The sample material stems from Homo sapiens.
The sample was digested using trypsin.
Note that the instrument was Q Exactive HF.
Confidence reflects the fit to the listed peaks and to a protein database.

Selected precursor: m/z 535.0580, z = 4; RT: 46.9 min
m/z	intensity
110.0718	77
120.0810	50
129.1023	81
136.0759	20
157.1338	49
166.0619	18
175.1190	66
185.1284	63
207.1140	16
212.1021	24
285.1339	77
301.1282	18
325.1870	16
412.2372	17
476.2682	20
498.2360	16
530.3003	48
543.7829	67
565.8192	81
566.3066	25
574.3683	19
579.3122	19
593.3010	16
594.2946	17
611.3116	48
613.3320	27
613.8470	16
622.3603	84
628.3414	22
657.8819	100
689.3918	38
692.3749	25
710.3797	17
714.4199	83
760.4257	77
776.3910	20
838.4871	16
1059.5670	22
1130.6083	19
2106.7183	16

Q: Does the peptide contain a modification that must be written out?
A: No.

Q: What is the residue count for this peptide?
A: The peptide is 21 residues long.

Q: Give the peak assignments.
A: 175.1190 = y1 +R | 574.3683 = y5 | 689.3918 = y6 +D | 760.4257 = y7 +A | 530.3003 = y10++ +GNK | 1130.6083 = y11 +A | 565.8192 = y11++ | 622.3603 = y12++ +L | 657.8819 = y13++ +A | 714.4199 = y14++ +I | 498.2360 = b5 | 611.3116 = b6 +I | 710.3797 = b7 +V | 613.8470 = y12-NH3++ | 593.3010 = b6-H2O | 594.2946 = b6-NH3 | 692.3749 = b7-H2O | 157.1338 = int(IA-CO) | 185.1284 = int(IA) | 212.1021 = int(PN) | 325.1870 = int(PNI)

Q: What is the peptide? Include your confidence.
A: QASPNIVIALAGNKADLASKR - 99%

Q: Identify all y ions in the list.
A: y1, y5, y6, y7, y10, y11, y12, y13 and y14.